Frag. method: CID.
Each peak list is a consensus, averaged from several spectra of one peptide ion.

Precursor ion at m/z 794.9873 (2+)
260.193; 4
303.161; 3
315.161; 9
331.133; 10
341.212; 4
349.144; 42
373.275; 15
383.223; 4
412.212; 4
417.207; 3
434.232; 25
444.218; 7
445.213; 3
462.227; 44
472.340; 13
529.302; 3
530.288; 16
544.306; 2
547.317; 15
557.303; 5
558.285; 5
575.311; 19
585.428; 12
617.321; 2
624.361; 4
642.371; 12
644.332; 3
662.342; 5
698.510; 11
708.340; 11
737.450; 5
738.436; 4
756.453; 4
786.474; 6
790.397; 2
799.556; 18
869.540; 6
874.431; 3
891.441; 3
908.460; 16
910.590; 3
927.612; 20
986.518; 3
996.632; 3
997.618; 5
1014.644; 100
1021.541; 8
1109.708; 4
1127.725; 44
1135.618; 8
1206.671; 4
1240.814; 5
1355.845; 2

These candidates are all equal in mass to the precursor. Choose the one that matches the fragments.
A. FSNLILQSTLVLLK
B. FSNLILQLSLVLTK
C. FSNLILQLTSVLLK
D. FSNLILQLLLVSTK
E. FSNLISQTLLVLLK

E; FSNLISQTLLVLLK. Tally of matched b and y ions: 10 for A, 6 for B, 9 for C, 6 for D and 16 for E.

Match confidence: 0.99
Identified fragments:
- 260.193: y2
- 373.275: y3
- 472.340: y4
- 585.428: y5
- 698.510: y6
- 799.556: y7
- 927.612: y8
- 1014.644: y9
- 1127.725: y10
- 1240.814: y11
- 349.144: b3
- 462.227: b4
- 575.311: b5
- 662.342: b6
- 790.397: b7
- 891.441: b8
- 910.590: y8-NH3
- 996.632: y9-H2O
- 997.618: y9-NH3
- 1109.708: y10-H2O
- 331.133: b3-H2O
- 444.218: b4-H2O
- 557.303: b5-H2O
- 558.285: b5-NH3
- 644.332: b6-H2O
- 874.431: b8-NH3
- 986.518: b9-H2O
- 434.232: a4
- 547.317: a5
- 786.474: parent-NH3^2
- 315.161: internal SNL
- 341.212: internal NLI